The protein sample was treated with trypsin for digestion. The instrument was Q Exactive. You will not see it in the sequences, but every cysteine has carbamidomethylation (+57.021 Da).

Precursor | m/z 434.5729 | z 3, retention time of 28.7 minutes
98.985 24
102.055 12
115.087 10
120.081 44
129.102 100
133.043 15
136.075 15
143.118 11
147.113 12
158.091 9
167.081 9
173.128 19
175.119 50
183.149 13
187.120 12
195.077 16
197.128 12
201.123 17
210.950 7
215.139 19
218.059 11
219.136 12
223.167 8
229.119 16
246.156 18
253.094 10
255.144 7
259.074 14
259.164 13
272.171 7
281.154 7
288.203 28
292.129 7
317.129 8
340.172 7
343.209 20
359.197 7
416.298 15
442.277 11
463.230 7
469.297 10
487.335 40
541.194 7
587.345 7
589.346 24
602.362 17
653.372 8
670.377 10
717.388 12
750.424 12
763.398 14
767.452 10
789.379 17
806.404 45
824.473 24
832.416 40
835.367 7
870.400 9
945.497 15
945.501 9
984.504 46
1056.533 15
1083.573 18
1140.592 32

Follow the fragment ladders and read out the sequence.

Converting the precursor at m/z 434.5729 (3+) to neutral mass gives 1300.697 Da.

In the y series, reading runs from the C-terminus and begins at water plus a proton (19.018):
y1 175.119: +156.101 = R
y2 288.203: +113.084 = L/I
y3 416.298: +128.095 = K
y4 487.335: +71.037 = A
y5 602.362: +115.027 = D
y6 717.388: +115.026 = D
y7 832.416: +115.028 = D
y8 945.501: +113.085 = L/I
Interval from the last y ion to the full peptide (MH+): 356.20 = a gap (residues unknown)

The steps fix <gap 356.20>LDDDAKLR, where a mass stands for residues that they leave open. Mass does not tell L from I, so L stands for either.

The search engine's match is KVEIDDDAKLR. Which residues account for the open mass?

356.20: KVE, 356.206 by calculation
The whole peptide comes to 1300.699 Da, against 1300.697 measured.

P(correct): 0.99
Fragment assignments:
175.119: y1
288.203: y2
416.298: y3
487.335: y4
602.362: y5
717.388: y6
359.197: y6++
832.416: y7
945.501: y8
158.091: y1-NH3
1056.533: y9-H2O
102.055: immonium E
Likely also present: CGVCGPPLRER (3+, m/z 434.21): b2 218.059, b3 317.129, y6 767.452, y7 824.473, y8 984.504, y9 1083.573, y10 1140.592